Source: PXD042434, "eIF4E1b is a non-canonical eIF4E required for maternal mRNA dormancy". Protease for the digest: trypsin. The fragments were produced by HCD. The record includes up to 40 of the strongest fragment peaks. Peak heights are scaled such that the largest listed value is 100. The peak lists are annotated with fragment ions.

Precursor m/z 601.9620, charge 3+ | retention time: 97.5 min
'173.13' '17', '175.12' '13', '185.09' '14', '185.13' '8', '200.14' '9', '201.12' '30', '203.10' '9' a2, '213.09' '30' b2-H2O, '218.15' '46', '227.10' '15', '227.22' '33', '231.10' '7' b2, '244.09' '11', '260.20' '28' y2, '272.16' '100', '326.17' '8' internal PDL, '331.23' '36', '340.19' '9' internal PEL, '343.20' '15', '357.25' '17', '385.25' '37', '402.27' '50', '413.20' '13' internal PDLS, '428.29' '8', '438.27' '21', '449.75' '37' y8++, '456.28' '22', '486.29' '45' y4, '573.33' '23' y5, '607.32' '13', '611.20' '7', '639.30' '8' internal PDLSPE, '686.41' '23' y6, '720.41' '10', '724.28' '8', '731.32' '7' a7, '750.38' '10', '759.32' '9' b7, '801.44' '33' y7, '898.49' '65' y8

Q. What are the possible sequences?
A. {"TENEDGLFPDLSPELK": 0.99}

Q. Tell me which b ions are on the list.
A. b2 and b7.

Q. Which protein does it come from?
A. DNA mismatch repair protein (msh6, Q803S7), residues 896 to 911.

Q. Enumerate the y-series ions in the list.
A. y2, y4, y5, y6, y7 and y8.